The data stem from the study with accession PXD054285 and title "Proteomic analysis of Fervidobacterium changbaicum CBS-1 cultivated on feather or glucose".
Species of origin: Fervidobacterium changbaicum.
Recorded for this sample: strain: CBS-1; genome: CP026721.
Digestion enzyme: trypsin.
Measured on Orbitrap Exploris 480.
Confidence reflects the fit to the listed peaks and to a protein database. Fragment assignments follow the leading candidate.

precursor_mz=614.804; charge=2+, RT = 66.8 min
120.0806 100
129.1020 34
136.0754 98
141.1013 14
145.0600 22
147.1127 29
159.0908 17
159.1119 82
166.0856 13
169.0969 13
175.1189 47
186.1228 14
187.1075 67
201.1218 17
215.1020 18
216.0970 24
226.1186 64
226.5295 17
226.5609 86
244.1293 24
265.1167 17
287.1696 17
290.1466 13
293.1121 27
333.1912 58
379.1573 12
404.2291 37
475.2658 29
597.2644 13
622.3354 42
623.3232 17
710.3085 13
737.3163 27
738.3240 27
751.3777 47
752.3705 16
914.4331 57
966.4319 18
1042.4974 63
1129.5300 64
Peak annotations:
y(1) +K	147.11
y(2) +W	333.19
y(3) +A	404.23
y(4) +A	475.27
y(5) +F	622.34
y(6) +E	751.38
y(7) +Y	914.43
y(9) +GA	1042.50
y(10) +S	1129.53
b(2) +VS	187.11
b(3) +G	244.13
y(1)-H2O	129.10
b(2)-H2O	169.10
b(3)-H2O	226.12
a(2)	159.11
int(SG)	145.06
int(SGA)	216.10
int(YE-CO)	265.12
int(YE)	293.11
Imm-F	120.08
Imm-Y	136.08
Imm-W	159.09
Top hit: VSGAYEFAAWK
Confidence: secure
Mods: none
Formula: C59H81N13O16
Calculated monoisotopic mass: 1227.5924 Da
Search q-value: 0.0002
Protein: Band 7 domain-containing protein (CBS1_01350, A0ABX5QQV8)
Location: 147-157
Stretches of unproven order: none